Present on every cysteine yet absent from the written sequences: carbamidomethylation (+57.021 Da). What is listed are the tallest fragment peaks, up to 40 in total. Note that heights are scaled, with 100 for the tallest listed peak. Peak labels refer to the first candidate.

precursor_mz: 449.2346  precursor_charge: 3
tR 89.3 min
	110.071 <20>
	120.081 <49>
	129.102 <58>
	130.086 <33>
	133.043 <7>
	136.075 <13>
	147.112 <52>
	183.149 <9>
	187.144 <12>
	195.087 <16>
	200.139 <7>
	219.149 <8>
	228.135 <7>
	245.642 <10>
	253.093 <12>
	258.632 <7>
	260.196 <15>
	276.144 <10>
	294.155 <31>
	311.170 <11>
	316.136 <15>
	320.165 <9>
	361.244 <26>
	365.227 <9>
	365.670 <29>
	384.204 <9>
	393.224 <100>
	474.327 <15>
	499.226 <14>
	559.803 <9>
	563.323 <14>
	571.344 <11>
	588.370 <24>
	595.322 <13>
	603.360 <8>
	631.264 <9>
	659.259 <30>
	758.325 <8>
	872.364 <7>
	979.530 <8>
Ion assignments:
147.112 → y1
260.196 → y2
361.244 → y3
474.327 → y4
588.370 → y5
384.204 → b3
499.226 → b4
659.259 → b5
758.325 → b6
872.364 → b7
129.102 → y1-H2O
130.086 → y1-NH3
571.344 → y5-NH3
219.149 → a2
631.264 → a5
200.139 → int(NI-CO)
228.135 → int(NI)
253.093 → int(HD)
110.071 → immonium H
120.081 → immonium F
133.043 → immonium C(cam)
Best match: FVHDCVNITIK
Estimated confidence: 0.99
PTMs: only the fixed ones
Monoisotopic mass: 1344.6860 Da
Cleavages seen: 8 of 10
Protein: Major prion protein (PRNP, P04156)
Location: 175-185
Neutral mass: 1344.682 Da
Order taken from the database: F1-H3

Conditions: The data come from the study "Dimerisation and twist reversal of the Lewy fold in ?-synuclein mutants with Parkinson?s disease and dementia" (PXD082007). The sample is from Homo sapiens. Sample details: material: brain; extract: sarkosyl-insoluble fraction; method: label-free LC-MS/MS, Q Exactive Plus. The peptides come from proteins digested with trypsin. MS/MS fragmentation: HCD.